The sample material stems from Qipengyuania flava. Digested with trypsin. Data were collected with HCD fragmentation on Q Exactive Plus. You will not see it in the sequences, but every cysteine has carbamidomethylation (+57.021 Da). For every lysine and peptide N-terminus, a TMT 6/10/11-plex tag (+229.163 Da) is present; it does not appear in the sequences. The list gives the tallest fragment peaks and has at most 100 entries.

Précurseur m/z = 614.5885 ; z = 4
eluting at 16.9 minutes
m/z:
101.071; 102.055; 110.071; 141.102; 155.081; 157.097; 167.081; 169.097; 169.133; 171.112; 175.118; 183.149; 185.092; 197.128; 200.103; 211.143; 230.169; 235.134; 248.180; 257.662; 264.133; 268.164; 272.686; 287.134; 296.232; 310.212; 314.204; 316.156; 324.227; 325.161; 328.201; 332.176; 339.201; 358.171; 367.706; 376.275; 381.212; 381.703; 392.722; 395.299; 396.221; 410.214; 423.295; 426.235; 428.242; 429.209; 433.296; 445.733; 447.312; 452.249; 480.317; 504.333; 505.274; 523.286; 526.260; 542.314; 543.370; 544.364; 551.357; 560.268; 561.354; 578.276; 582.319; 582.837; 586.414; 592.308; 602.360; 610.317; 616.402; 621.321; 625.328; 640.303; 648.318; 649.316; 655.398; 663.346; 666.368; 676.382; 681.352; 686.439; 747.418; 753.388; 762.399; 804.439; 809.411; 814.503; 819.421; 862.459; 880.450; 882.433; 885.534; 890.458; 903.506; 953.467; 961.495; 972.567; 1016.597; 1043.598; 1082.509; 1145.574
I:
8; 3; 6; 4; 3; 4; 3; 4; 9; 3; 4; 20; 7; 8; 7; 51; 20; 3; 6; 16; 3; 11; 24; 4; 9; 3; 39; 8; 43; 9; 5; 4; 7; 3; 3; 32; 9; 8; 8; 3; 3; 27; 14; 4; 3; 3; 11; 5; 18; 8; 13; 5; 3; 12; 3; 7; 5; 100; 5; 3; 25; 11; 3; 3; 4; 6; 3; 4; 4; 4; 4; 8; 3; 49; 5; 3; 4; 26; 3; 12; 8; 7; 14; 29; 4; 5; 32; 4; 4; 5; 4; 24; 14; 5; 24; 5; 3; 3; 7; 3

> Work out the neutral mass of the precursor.
Computed: 2454.325 Da. Method: (m/z − 1.00728) × 4.

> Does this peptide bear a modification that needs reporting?
No modification to report.

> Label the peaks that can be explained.
immonium Q 101.071
int(GAA) 200.103
tag ion 230.169
int(PVA) 268.164
y3++ 272.686
int(SAQ) 287.134
int(PVAA) 339.201
int(ASAQ) 358.171
y1 376.275
int(PSPV) 381.212
int(PVAAS) 426.235
y2 447.312
int(PSPVA) 452.249
int(PSPVAA) 523.286
y3 544.364
b3-H2O 560.268
b3 578.276
a4 621.321
b4 649.316
y5 686.439
b5 762.399
y6 814.503
b6 819.421
a7 862.459
y7 885.534
b7 890.458
b8 961.495
y8 972.567
y9 1043.598
b10 1145.574

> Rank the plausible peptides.
1. SCTAIGAAPSPVAASAQAAPAK (prob. 0.99)

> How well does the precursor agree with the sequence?
We calculate m/z 614.5899, so the error is -2.3 ppm.

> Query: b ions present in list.
b3, b4, b5, b6, b7, b8 and b10.